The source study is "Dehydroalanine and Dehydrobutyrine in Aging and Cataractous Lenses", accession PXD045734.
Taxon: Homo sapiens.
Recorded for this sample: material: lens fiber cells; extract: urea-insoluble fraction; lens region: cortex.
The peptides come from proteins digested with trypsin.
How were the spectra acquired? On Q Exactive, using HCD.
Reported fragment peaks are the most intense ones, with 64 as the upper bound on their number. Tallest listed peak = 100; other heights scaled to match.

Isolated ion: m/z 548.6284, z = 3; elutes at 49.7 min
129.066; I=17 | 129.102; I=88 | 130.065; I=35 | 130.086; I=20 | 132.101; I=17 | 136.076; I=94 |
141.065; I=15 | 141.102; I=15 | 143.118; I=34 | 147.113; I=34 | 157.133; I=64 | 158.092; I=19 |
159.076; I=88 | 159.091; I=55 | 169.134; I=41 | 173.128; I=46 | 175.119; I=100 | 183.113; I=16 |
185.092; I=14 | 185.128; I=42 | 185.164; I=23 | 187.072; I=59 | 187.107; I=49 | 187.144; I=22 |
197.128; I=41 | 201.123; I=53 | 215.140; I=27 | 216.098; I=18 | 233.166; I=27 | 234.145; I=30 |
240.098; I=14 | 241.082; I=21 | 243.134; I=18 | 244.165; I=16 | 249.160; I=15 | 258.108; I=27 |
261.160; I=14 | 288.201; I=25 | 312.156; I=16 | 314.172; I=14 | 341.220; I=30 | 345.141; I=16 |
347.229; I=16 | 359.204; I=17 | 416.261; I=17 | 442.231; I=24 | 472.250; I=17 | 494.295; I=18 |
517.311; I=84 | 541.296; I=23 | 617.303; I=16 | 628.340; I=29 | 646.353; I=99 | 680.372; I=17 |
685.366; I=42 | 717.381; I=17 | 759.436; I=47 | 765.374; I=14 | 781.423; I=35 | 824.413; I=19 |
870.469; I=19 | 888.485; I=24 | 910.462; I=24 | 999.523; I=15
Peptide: ALEQVSQELETQLR [very strong, 99%]
PTMs: none
Precursor mass error: +6.5 ppm
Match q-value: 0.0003
From protein: Phakinin (BFSP2, Q13515)
Protein positions: 124-137
Organism: Homo sapiens
Termini: one end was not made by the enzyme
Order not shown by the fragments: A1-L2
Matched peaks: a2+ (157.13); y1-NH3+ (158.09); y1+ (175.12); b2+ (185.13); y2+ (288.20); b3+ (314.17); internal-SQE (345.14); y3+ (416.26); b4+ (442.23); y4+ (517.31); b5+ (541.30); b6+ (628.34); y5+ (646.35); y6+ (759.44); y7-H2O+ (870.47); y7+ (888.49); y8-NH3+ (999.52)